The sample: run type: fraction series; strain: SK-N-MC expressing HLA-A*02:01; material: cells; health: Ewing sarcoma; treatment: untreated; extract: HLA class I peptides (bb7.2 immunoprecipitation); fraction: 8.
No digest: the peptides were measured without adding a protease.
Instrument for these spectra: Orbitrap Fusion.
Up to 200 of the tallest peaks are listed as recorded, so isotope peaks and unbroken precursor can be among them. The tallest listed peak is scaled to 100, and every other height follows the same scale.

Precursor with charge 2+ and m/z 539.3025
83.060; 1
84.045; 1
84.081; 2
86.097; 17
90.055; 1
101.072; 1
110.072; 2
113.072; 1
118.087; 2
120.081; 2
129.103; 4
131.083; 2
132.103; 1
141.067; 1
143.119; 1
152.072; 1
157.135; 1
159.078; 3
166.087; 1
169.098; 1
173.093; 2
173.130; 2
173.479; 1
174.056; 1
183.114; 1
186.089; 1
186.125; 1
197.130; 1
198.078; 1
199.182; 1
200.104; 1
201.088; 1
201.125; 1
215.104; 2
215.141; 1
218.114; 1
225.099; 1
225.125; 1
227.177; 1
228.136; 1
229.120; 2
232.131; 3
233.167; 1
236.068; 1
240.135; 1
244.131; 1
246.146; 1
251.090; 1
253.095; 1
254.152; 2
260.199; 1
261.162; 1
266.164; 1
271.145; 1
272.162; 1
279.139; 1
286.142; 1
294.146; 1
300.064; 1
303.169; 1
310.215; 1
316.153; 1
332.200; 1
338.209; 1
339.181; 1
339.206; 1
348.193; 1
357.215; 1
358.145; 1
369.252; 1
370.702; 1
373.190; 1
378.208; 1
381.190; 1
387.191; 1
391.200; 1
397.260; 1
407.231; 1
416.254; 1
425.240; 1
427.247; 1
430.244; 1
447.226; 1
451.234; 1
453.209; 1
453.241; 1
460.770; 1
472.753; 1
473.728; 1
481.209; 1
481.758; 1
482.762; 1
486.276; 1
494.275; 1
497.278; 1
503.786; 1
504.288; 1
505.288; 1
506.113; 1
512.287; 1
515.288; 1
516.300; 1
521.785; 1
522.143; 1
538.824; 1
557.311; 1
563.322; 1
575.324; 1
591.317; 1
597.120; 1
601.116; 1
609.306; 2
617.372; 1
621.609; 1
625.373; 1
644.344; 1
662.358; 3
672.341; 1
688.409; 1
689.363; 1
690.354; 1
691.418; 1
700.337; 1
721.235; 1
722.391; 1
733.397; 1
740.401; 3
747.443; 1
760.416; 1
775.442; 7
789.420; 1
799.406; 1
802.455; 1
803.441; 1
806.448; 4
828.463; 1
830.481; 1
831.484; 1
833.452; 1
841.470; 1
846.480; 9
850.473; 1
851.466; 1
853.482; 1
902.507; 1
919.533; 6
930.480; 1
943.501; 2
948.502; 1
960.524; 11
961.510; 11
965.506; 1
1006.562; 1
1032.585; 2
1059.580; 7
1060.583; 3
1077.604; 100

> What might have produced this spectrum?
ASLDKFLANV
Reliability: high

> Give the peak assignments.
84.081	Imm-K-NH3
86.097	Imm-L/I
118.087	y1
120.081	Imm-F
131.083	a2
141.067	b2-H2O
159.078	b2
215.104	y2-NH3
232.131	y2
254.152	b3-H2O
272.162	b3
286.142	y3-NH3
303.169	y3
316.153	internal SLD
332.200	internal FLA
357.215	internal LDK
387.191	b4
391.200	internal DKF
416.254	y4
497.278	b5-H2O
503.786	y9++
504.288	internal LDKF
505.288	internal LDKF iso1
515.288	b5
563.322	y5
644.344	b6-H2O
662.358	b6
691.418	y6
747.443	a7
775.442	b7
789.420	y7-NH3
806.448	y7
828.463	b8-H2O
846.480	b8
902.507	y8-NH3
919.533	y8
943.501	b9-NH3
960.524	b9
1006.562	y9
1077.604	parent